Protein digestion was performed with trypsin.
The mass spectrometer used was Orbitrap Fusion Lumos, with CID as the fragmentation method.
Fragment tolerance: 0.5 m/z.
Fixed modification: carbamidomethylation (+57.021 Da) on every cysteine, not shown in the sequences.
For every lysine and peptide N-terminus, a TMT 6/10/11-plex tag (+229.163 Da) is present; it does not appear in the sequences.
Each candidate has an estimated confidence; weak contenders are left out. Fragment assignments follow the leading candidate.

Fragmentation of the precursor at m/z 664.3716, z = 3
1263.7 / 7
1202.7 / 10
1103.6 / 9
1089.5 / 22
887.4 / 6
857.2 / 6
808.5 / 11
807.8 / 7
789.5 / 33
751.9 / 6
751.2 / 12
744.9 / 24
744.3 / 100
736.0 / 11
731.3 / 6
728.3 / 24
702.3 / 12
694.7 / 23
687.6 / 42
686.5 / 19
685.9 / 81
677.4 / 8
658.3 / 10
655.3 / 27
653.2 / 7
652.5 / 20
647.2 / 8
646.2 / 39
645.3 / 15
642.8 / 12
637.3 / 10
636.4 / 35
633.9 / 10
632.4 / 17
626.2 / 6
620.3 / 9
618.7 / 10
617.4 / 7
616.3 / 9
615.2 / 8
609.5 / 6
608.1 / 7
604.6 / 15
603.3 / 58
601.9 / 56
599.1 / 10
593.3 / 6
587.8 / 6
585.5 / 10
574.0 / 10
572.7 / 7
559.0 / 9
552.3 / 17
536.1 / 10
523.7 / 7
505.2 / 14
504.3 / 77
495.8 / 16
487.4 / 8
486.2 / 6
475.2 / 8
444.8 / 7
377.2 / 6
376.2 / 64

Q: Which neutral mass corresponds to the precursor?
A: Subtract 1.00728 from the m/z and multiply the result by 3: 1990.093 Da.

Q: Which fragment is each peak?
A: 376.2 -> y1 +K, 504.3 -> y2 +Q, 603.3 -> y3 +V, 702.3 -> y4 +V, 789.5 -> y5 +S, 1103.6 -> y8 +SNI, 552.3 -> y8 2+, 653.2 -> y10 2+ +SD, 1089.5 -> b8, 1202.7 -> b9 +I, 601.9 -> b9 2+, 645.3 -> b10 2+ +S, 694.7 -> b11 2+ +V, 744.3 -> b12 2+ +V, 808.5 -> b13 2+ +Q, 486.2 -> y2-H2O, 636.4 -> b10-H2O 2+, 685.9 -> b11-H2O 2+, 377.2 -> y1 isotope, 505.2 -> y2 isotope

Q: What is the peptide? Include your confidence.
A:
  ILDDSDSNISVVQK, probability 0.99